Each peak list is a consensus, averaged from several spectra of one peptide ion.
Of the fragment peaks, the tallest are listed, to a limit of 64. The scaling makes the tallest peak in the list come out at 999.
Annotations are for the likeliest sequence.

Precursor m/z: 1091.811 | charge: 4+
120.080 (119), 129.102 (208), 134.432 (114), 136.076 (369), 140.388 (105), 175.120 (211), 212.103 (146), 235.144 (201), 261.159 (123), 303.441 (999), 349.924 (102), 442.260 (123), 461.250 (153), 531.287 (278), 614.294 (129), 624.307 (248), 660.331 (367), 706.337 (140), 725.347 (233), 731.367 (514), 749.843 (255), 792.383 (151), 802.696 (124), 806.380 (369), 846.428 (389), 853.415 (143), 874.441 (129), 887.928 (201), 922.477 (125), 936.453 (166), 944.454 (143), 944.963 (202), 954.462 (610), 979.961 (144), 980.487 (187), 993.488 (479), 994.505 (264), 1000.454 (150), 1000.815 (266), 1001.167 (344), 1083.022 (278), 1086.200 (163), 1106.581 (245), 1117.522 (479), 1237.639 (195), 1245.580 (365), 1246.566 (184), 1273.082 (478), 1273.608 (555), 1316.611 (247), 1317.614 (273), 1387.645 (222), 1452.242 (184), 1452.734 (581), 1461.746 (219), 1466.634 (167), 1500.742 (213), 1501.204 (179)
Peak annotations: 175.12 y1 +R; 531.29 y5; 660.33 y6 +E; 846.43 y8 +SV; 993.49 y9 +F; 1106.58 y10 +L; 1461.75 y14; 731.37 y14 2+; 1452.24 b26 2+; 1500.74 b27 2+ +P; 1273.61 y24-NH3 2+; 235.14 a2; 120.08 immonium F; 136.08 immonium Y; 994.51 y9 isotope; 1452.73 b26 2+ isotope
Candidate sequences: {"YVPEDRPIVVTGALYQLTKTNNLMADPNGSLFSVEGGEIR": "60%"}

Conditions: Sample organism: Escherichia coli. Fragmentation | HCD.